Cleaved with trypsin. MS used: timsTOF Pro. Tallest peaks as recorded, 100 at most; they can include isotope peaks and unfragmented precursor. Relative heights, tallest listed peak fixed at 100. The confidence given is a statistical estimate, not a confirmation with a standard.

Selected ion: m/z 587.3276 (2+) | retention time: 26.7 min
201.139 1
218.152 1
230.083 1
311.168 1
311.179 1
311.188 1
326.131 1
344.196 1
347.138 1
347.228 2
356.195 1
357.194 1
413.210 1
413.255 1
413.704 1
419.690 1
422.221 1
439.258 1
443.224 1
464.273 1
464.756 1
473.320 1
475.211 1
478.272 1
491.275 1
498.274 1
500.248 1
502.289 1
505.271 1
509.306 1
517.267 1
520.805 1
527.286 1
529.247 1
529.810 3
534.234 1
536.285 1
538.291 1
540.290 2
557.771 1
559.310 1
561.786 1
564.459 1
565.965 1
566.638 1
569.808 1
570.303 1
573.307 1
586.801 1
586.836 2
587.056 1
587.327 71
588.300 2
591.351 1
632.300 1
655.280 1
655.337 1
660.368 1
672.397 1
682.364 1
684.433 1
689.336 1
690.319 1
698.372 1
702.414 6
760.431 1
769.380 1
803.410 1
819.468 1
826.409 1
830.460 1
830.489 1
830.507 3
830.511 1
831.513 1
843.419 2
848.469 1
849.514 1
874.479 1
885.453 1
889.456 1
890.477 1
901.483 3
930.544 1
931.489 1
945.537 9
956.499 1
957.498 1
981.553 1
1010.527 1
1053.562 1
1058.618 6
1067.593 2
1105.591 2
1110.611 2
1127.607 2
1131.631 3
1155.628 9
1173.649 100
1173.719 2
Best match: DLDKLSNGLAK
Chance of being right: 0.99
Formula: C50H88N14O18 | Monoisotopic mass: 1172.6401 Da | Precursor error: +0.5 ppm | Share of listed intensity explained: 72% | Bond coverage: 7 of 10 | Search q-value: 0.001 | Residues the ladder does not order: L5-S6, N7-G8, A10-K11
Peak labels:
218.152  y2
326.131  b3-18
413.210  b8-18^2
413.704  b8-17^2
422.221  b8^2
464.273  y9-18^2
464.756  y9-17^2
502.289  y5
505.271  b10-18^2
520.805  y10-18^2
529.810  y10^2
587.327  p^2
655.337  b6-17
702.414  y7
769.380  b7-17
830.511  y8
831.513  y8+i
843.419  b8
945.537  y9
956.499  b9
957.498  b9+i
1010.527  b10-17
1058.618  y10
1173.649  p